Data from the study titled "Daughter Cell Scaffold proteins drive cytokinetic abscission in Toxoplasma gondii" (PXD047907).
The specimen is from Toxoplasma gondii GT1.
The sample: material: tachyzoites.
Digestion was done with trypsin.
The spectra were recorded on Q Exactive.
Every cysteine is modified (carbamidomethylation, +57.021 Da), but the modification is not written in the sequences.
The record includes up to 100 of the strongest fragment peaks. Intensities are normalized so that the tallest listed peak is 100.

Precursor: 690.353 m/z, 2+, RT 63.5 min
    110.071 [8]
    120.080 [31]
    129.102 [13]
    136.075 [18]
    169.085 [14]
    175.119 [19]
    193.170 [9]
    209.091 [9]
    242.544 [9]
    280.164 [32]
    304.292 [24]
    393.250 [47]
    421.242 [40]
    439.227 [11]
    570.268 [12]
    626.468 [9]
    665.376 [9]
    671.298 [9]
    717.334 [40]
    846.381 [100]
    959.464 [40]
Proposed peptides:
1. [Gln->pyro-Glu]-QPVLIEFMTYR - 99%
Molecular formula: C65H98N14O17S
Bonds covered: 7 of 10
Protein match: 2-oxoisovalerate dehydrogenase subunit alpha (TGGT1_239490, S7W6J0)
Taxon: Toxoplasma gondii
Explained peaks:
ion	m/z
immonium F	120.08
immonium Y	136.08
y1	175.12
b2	209.09
a3	280.16
a4	393.25
b4	421.24
y3	439.23
y4	570.27
y5	717.33
y6	846.38
y7	959.46